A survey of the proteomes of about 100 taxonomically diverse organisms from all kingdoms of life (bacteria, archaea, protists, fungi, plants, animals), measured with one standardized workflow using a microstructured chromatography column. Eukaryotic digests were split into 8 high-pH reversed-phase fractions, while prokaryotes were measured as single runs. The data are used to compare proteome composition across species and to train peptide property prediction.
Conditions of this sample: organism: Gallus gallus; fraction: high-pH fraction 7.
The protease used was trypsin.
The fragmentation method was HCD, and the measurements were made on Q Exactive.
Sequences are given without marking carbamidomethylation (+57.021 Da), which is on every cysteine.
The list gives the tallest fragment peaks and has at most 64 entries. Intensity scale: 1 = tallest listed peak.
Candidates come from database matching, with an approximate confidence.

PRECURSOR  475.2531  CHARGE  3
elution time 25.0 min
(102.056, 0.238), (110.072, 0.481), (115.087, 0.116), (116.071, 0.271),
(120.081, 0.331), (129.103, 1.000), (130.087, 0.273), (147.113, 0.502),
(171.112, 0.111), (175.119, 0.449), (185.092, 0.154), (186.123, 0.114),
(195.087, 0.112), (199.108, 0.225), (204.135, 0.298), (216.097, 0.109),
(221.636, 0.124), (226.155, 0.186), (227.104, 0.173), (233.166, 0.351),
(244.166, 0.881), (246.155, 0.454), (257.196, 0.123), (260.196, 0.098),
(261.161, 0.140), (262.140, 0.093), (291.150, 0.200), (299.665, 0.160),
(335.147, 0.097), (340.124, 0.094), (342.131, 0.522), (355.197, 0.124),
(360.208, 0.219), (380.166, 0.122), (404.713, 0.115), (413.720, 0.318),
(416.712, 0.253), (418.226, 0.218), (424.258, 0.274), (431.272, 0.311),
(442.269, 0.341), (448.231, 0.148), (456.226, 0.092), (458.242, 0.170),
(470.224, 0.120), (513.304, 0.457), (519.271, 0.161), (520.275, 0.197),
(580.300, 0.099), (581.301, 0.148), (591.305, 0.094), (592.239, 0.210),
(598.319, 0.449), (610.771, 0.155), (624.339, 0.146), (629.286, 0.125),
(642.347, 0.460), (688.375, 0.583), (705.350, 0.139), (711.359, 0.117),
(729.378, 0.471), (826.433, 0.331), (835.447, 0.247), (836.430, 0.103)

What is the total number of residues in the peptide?
A total of 13 residues.

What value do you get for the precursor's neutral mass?
A neutral mass of 1422.737 Da follows from (m/z − 1.00728) × 3.

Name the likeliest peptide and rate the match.
KKPEDPSEAPTPK
How sure: 0.99
Other possibilities: n/a

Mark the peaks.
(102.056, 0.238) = immonium E, (110.072, 0.481) = none, (115.087, 0.116) = none, (116.071, 0.271) = none,
(120.081, 0.331) = none, (129.103, 1.000) = b_2^2+, (130.087, 0.273) = y_1-NH3, (147.113, 0.502) = y_1,
(171.112, 0.111) = PT-CO internal, (175.119, 0.449) = none, (185.092, 0.154) = PS internal, (186.123, 0.114) = none,
(195.087, 0.112) = none, (199.108, 0.225) = PT internal, (204.135, 0.298) = none, (216.097, 0.109) = none,
(221.636, 0.124) = y_4^2+, (226.155, 0.186) = y_2-H2O, (227.104, 0.173) = PE internal, (233.166, 0.351) = none,
(244.166, 0.881) = y_2, (246.155, 0.454) = none, (257.196, 0.123) = b_2, (260.196, 0.098) = none,
(261.161, 0.140) = none, (262.140, 0.093) = none, (291.150, 0.200) = b_5-NH3^2+, (299.665, 0.160) = b_5^2+,
(335.147, 0.097) = none, (340.124, 0.094) = none, (342.131, 0.522) = PED internal, (355.197, 0.124) = KPE internal,
(360.208, 0.219) = none, (380.166, 0.122) = none, (404.713, 0.115) = y_8-H2O^2+, (413.720, 0.318) = y_8^2+,
(416.712, 0.253) = none, (418.226, 0.218) = none, (424.258, 0.274) = y_4-H2O, (431.272, 0.311) = none,
(442.269, 0.341) = y_4, (448.231, 0.148) = none, (456.226, 0.092) = b_8^2+, (458.242, 0.170) = none,
(470.224, 0.120) = KPED internal, (513.304, 0.457) = y_5, (519.271, 0.161) = none, (520.275, 0.197) = none,
(580.300, 0.099) = none, (581.301, 0.148) = none, (591.305, 0.094) = none, (592.239, 0.210) = none,
(598.319, 0.449) = b_5, (610.771, 0.155) = none, (624.339, 0.146) = y_6-H2O, (629.286, 0.125) = none,
(642.347, 0.460) = y_6, (688.375, 0.583) = none, (705.350, 0.139) = none, (711.359, 0.117) = none,
(729.378, 0.471) = y_7, (826.433, 0.331) = y_8, (835.447, 0.247) = none, (836.430, 0.103) = none

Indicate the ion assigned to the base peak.
That's b_2^2+ at m/z 129.103, in other words the first 2 residues (KK), charge 2+.

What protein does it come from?
High mobility group protein HMG-I/HMG-Y (HMGA1, A0A8V1A865, Gallus gallus), residues 118 to 130.

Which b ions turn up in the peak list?
b2, b5 and b8.

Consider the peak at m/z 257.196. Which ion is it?
m/z 257.196 corresponds to b_2, i.e. the first 2 residues (KK), charge 1+.